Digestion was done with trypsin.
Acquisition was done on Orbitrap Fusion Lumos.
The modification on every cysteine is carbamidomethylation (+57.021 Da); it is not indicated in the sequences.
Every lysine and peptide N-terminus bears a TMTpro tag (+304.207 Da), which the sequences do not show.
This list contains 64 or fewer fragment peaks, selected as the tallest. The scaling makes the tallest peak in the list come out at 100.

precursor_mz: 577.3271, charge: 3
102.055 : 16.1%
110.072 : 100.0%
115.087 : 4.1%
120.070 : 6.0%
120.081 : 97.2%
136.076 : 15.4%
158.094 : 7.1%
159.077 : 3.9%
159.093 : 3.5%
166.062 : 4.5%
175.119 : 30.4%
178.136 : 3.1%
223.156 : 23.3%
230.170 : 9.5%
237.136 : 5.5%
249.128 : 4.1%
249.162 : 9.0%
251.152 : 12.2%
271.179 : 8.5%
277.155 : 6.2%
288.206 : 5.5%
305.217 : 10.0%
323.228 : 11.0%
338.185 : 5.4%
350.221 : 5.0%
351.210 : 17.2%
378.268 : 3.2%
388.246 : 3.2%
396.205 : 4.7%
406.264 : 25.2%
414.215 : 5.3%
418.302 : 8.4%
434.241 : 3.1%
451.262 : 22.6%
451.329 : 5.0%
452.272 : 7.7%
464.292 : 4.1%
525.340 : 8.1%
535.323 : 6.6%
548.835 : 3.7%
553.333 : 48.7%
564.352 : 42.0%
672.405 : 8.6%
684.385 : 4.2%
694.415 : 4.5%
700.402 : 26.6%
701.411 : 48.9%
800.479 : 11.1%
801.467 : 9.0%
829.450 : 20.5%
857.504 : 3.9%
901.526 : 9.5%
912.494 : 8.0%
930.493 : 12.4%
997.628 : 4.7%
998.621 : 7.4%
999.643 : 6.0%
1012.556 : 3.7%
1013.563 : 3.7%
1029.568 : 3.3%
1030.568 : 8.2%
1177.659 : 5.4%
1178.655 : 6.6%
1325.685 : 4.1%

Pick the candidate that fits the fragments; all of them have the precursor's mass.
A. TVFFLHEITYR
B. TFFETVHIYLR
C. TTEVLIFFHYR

Option B: TFFETVHIYLR.

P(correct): 99%
Fragment matches:
| m/z | ion |
|---|---|
| 102.06 | immonium E |
| 110.07 | immonium H |
| 120.08 | immonium F |
| 136.08 | immonium Y |
| 158.09 | y1-NH3 |
| 175.12 | y1 |
| 223.16 | internal HI-CO |
| 237.14 | internal VH |
| 249.16 | internal IY-CO |
| 251.15 | internal HI |
| 271.18 | y2-NH3 |
| 277.16 | internal IY |
| 288.21 | y2 |
| 305.22 | whole tag |
| 338.19 | internal TVH |
| 350.22 | internal VHI |
| 351.21 | y5^2 |
| 378.27 | a1 |
| 406.26 | b1 |
| 414.22 | internal HIY |
| 434.24 | y3-NH3 |
| 451.26 | y3 |
| 525.34 | a2 |
| 535.32 | b2-H2O |
| 553.33 | b2 |
| 564.35 | y4 |
| 672.41 | a3 |
| 684.39 | y5-NH3 |
| 700.40 | b3 |
| 701.41 | y5 |
| 800.48 | y6 |
| 829.45 | b4 |
| 901.53 | y7 |
| 912.49 | b5-H2O |
| 930.49 | b5 |
| 1012.56 | y8-H2O |
| 1013.56 | y8-H2O 13C |
| 1029.57 | b6 |
| 1030.57 | y8 |